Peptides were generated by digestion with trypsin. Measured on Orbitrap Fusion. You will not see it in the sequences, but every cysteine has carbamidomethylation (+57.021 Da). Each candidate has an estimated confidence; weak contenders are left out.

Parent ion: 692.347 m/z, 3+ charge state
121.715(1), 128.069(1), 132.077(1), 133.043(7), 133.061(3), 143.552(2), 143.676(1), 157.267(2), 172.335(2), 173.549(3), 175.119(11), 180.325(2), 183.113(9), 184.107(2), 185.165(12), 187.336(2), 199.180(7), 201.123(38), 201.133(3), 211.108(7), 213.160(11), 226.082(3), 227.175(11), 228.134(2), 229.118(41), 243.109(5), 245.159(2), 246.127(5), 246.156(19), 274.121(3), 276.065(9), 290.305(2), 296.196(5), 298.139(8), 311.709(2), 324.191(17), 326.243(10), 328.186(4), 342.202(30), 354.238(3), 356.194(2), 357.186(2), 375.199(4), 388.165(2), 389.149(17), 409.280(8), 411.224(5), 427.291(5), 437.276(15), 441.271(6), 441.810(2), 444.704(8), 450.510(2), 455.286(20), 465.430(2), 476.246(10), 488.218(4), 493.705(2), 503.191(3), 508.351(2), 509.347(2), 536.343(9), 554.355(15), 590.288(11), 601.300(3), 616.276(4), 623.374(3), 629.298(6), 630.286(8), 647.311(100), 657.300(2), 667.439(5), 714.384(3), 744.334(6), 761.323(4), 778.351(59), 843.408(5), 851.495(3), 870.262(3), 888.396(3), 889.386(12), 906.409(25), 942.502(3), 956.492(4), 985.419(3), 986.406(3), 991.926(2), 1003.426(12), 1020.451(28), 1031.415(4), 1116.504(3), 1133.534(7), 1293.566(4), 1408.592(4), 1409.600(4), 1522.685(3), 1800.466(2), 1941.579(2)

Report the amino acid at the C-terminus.
Arginine, symbol R.

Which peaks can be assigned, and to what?
175.12 y1 +R; 246.16 y2 +A; 375.20 y3 +E; 476.25 y4 +T; 590.29 y5 +N; 647.31 y6 +G; 778.35 y7 +M; 906.41 y8 +Q; 1020.45 y9 +N; 1133.53 y10 +L; 1293.57 y11 +C; 1408.59 y12 +D; 229.12 b2 +EV; 342.20 b3 +L; 455.29 b4 +L; 554.36 b5 +V; 667.44 b6 +L; 942.50 b8 +DC; 357.19 y3-18; 629.30 y6-18; 630.29 y6-17; 761.32 y7-17; 888.40 y8-18; 889.39 y8-17; 444.70 y8-18^2+; 1003.43 y9-17; 1116.50 y10-17; 211.11 b2-18; 324.19 b3-18; 437.28 b4-18; 536.34 b5-18; 201.12 a2; 427.29 a4; 185.17 int(VL-28); 199.18 int(LL-28); 213.16 int(VL); 227.18 int(LL); 228.13 int(LN); 243.11 int(NQ); 246.13 int(CL-28); 274.12 int(CL); 276.07 int(DC); 326.24 int(VLL); 328.19 int(VLD); 356.19 int(LNQ); 388.17 int(CLN); 389.15 int(LDC); 441.27 int(LVLD); 488.22 int(VLDC); 503.19 int(DCLN); 133.04 imm. C(cam); 1409.60 y12 M+1

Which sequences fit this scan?
EVLLVLDCLNQMGNTEAR
Certainty: 99%